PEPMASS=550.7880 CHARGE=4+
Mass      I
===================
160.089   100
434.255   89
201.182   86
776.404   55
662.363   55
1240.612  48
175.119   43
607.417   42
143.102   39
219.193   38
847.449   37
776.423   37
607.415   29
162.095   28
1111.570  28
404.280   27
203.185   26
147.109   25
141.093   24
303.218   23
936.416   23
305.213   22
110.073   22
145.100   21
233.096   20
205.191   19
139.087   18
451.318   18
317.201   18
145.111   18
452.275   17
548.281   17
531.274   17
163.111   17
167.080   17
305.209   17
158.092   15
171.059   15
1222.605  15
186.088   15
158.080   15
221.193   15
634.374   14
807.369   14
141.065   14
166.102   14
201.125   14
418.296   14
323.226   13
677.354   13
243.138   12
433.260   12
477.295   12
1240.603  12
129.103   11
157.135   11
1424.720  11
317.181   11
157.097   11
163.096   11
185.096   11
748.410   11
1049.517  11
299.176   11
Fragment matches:
mz,ion
158.092,y1-NH3
175.119,y1
305.213,tag ion
434.255,b1
531.274,b2-H2O
607.417,y2
634.374,a3
662.363,b3
677.354,y8(2+)
748.410,a4
776.404,b4
847.449,b5
1111.570,y6
1222.605,y7-H2O
1240.612,y7
1424.720,y9
Suggested sequence: [iTRAQ8plex]-EDINAIEMEEDK[iTRAQ8plex]R, very high
Theoretical neutral mass: 2199.1303 Da
Matched intensity: 34%
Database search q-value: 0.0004
Organism: Mus musculus
Neutral mass: 2199.123 Da
Residues the ladder does not order: D2-I3, M8-D11

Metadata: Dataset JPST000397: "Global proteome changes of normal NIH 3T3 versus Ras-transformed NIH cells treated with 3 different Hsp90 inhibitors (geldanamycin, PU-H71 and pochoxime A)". Sample organism: Mus musculus. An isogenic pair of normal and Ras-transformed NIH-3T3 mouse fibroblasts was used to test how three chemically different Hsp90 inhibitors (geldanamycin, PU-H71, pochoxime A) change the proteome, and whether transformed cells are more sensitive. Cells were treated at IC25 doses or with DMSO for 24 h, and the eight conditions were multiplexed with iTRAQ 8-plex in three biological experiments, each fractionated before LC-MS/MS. Sample details: material: cultured fibroblast cells; time: 24 h treatment; medium: DMEM with 10% fetal bovine serum; mixed in run: normal NIH-3T3 and Ras-transformed NIH-3T3 cells treated with vehicle (DMSO), geldanamycin, PU-H71 or pochoxime A. Cleaved with trypsin. Acquisition instrument: TripleTOF 5600.